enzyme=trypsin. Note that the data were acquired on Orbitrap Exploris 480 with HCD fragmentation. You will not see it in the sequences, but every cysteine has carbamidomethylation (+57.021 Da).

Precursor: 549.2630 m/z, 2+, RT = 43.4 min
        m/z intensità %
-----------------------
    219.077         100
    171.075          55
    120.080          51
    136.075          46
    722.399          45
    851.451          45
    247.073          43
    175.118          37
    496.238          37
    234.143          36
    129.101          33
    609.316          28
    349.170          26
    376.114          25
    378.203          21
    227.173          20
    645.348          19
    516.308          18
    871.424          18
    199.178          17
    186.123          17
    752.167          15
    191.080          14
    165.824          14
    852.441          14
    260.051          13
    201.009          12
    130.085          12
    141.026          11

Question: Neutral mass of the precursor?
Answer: Take the m/z, subtract 1.00728, multiply what remains by 2, and you get 1096.511 Da.

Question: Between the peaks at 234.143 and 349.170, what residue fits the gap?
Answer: The spacing of 115.027 matches aspartate (D), whose residue mass is 115.027.

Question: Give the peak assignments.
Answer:
234.143	y2+ +SK
349.170	y3+ +D
496.238	y4+ +F
609.316	y5+ +L
722.399	y6+ +L
851.451	y7+ +E
247.073	b2+ +DM
376.114	b3+ +E
129.101	y1-H2O+
130.085	y1-NH3+
219.077	a2+
199.178	internal-LL-CO
227.173	internal-LL
120.080	Imm-F

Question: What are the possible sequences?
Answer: DMELLFDSK (almost certain)

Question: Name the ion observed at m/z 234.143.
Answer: The m/z 234.143 peak is y2+, meaning the last 2 residues (SK), charge 1+.